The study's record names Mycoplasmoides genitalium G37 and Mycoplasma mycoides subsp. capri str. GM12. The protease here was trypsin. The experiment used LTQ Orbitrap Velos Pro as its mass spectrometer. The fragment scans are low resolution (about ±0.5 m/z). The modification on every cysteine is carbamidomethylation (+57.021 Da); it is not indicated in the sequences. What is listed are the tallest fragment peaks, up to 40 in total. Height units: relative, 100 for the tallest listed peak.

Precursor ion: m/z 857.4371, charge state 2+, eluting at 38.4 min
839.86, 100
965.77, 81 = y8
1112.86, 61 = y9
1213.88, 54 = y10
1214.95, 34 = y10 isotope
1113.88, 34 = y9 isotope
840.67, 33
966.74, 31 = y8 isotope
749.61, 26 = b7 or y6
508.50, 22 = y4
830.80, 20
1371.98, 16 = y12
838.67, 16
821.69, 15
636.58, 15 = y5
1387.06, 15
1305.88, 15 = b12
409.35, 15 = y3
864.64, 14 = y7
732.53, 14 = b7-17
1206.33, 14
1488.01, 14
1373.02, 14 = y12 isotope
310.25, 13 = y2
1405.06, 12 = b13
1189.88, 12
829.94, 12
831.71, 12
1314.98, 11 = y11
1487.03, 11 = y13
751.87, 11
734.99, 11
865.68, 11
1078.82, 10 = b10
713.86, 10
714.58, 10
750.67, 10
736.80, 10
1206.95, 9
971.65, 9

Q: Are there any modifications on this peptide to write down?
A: No.

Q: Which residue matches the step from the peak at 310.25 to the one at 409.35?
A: Subtraction gives 99.10, which matches the residue mass of valine (V) (99.07).

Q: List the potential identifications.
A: LNDGTTFTDLQVVYK
P(correct): 99%